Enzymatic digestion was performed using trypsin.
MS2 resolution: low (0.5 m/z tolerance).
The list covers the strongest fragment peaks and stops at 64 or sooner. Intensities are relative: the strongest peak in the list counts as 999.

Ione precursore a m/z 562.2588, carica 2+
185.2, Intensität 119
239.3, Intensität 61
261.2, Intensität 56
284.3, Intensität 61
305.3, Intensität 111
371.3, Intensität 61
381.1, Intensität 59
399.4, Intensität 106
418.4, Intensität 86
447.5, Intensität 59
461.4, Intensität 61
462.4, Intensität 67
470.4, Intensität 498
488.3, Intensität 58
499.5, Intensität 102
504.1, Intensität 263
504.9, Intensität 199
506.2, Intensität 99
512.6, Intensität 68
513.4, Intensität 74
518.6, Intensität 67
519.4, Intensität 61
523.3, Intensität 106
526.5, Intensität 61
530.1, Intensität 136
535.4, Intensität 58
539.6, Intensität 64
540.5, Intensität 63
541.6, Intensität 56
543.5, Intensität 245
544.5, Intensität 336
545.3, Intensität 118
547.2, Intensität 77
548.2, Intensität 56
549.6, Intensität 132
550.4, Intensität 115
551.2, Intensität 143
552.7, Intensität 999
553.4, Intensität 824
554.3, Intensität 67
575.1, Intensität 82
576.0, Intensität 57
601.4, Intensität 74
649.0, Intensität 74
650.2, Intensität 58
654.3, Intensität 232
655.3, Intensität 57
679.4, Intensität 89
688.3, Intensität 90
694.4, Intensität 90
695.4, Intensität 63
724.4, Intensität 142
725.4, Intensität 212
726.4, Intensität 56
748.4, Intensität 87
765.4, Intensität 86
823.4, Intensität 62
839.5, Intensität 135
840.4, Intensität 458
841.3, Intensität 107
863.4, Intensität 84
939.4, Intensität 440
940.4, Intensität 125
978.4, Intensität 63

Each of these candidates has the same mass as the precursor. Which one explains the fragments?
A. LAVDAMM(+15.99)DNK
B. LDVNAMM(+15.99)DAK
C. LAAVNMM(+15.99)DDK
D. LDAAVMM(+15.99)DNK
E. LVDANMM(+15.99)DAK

Answer: A (LAVDAMM(+15.99)DNK). Matched b and y ions stand at 14 for A, 2 for B, 5 for C, 9 for D and 4 for E.

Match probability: 95%
Fragment ions:
ion	m/z
y2	261.2
y4	523.3
y5	654.3
y6	725.4
y7	840.4
y8	939.4
b2	185.2
b3	284.3
b4	399.4
b5	470.4
b6	601.4
b7	748.4
b8	863.4
y7-NH3	823.4
a4	371.3
p-H2O++	553.4
y5 13C	655.3
y6 13C	726.4
y7 13C	841.3
y8 13C	940.4